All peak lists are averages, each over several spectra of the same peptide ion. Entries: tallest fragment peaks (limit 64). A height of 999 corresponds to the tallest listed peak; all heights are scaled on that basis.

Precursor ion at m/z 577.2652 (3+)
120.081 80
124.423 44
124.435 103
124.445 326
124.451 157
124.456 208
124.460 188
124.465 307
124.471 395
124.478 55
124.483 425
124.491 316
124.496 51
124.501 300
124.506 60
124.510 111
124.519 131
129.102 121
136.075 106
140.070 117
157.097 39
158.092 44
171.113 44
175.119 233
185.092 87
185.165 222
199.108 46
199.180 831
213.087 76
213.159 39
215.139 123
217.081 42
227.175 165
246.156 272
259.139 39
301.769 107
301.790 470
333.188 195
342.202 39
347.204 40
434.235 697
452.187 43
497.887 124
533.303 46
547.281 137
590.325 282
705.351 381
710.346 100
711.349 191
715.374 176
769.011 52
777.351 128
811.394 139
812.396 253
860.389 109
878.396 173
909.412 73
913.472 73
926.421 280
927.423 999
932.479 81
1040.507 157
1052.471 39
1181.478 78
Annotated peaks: y1 +R 175.119; y3 +GT 333.188; y4 +T 434.235; y5 +V 533.303; y6 +G 590.325; y7 +D 705.351; b2 +E[-18.0106]T 213.087; b8 777.351; b9 +T 878.396; y1-NH3 158.092; y2-NH3 259.139; b9-H2O 860.389; a2 185.092
Sequences that fit:
1. E[-18.0106]TLGAHADTM[+15.9949]DGVTGTR: 0.99
Molecular formula: C69H112N22O28S
Theoretical neutral mass: 1728.7737 Da
Matched intensity: 22%
Bond coverage: 9 of 16
Source protein: 1,4-alpha-glucan branching enzyme GlgB (glgB, P07762)
Residues: 123-139
Order taken from the database: E1-T2, L3-D8, G15-T16

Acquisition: The sample analysed here came from Escherichia coli. Fragmentation technique: HCD.